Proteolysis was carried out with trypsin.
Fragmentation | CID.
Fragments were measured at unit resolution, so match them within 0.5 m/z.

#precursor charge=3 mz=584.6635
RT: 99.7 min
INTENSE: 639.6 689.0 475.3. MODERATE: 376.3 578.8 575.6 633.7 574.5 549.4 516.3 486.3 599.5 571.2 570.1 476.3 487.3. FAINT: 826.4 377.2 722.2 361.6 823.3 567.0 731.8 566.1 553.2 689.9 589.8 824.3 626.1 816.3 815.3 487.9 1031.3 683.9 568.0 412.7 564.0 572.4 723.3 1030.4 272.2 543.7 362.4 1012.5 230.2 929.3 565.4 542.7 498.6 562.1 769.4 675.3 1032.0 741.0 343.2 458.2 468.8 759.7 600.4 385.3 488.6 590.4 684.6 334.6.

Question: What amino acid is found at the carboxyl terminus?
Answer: Residue: lysine (K).

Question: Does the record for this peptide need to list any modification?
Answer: Yes, it is modified: a TMT 6/10/11-plex tag on the N-terminus and a TMT 6/10/11-plex tag on K13.

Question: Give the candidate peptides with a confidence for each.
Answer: (tmt)-MLGAEGGEGFVVK(tmt)
Estimated confidence: 0.99

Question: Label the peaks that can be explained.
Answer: 376.3 [y1], 377.2 [y1+i], 475.3 [y2], 476.3 [y2+i], 516.3 [b9^2], 574.5 [y3], 575.6 [y9^2], 578.8 [parent-H2O^3], 639.6 [b11^2], 689.0 [b12^2]

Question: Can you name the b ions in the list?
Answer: b9, b11 and b12.

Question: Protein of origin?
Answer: Heterogeneous nuclear ribonucleoprotein H (Hnrnph1, O35737), residues 2 to 14.

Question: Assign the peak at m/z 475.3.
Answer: The ion observed at m/z 475.3 is y2. It represents the last 2 residues (VK), charge 1+.

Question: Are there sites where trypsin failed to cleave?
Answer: No missed cleavages.